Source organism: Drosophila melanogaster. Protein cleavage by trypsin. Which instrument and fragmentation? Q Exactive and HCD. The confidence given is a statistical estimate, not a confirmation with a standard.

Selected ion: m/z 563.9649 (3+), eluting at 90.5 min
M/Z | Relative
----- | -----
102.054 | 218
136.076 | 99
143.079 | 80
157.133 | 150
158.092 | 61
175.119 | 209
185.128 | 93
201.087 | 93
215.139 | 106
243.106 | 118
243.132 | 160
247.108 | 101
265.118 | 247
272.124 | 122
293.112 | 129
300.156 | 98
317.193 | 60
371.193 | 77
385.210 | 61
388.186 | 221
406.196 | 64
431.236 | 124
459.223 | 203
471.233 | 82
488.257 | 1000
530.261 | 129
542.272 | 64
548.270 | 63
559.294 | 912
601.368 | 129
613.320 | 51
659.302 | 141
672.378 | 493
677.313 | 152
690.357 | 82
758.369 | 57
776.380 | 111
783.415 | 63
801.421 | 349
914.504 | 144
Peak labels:
ion	m/z
y1	175.119
y3	317.193
y4	431.236
y5	488.257
y6	559.294
y7	672.378
y8	801.421
y9	914.504
b2	293.112
b3	406.196
b5	548.270
b6	677.313
b7	776.380
y1-NH3	158.092
y5-NH3	471.233
y6-NH3	542.272
y8-H2O	783.415
b3-H2O	388.186
b4-H2O	459.223
b5-H2O	530.261
b6-H2O	659.302
b7-H2O	758.369
a1	102.054
a2	265.118
int. AA	143.079
int. LA-CO	157.133
int. LA	185.128
int. AE	201.087
int. LE-CO	215.139
int. AGN	243.106
int. LE	243.132
int. AAE	272.124
int. AEV	300.156
int. AAEV	371.193
int. LAAE	385.210
Y immonium	136.076
Proposed peptide: EYLAAEVLELAGNAAR (0.99)
Molecular formula: C74H120N20O25
Calculated monoisotopic mass: 1688.8733 Da
Error: -0.3 ppm
Explained intensity: 95%
Bonds covered: 12 of 15
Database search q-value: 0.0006
Residues whose order the peaks leave open: E1-Y2